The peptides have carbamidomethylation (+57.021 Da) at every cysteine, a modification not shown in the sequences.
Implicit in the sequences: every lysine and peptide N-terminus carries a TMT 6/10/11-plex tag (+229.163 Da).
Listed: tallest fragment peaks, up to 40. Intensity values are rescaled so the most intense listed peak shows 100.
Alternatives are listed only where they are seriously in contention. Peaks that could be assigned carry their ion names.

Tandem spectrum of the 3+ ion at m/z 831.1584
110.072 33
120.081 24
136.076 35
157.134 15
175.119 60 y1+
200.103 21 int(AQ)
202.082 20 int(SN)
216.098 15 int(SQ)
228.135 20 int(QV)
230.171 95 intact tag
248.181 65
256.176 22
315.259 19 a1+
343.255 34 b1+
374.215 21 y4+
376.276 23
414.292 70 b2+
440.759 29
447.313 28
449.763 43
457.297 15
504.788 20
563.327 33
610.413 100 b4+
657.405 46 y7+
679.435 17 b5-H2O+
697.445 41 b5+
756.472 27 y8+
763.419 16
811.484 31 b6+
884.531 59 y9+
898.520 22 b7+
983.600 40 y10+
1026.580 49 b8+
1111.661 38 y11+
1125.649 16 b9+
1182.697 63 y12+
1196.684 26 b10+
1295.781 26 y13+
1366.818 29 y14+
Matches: {"LAPVSNSQVAIAQVQVGLLAGAR": "99%"}
Formula: C107[13C]4H192N31[15N]O32
Mass error: +2.0 ppm
Protein match: DUF1517 domain-containing protein (Synpcc7942_1059, Q31PD0)
Taxon: Synechococcus elongatus
Neutral mass: 2490.453 Da
Residues the ladder does not order: P3-V4, G17-L19, A20-A22

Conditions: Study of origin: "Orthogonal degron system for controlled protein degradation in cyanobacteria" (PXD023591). Sample organism: Synechococcus elongatus PCC 7942 = FACHB-805. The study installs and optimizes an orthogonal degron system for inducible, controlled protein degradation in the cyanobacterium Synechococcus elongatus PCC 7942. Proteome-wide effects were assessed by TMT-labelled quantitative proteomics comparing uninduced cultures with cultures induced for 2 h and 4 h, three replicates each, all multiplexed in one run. Experimental condition: strain: PCC 7942; method: TMT labelling, nanoLC-MS/MS Q Exactive HF-X, HCD DDA; mixed conditions: uninduced, 2 h induced, 4 h induced degron system (3 replicates each). The proteins underwent trypsin digestion.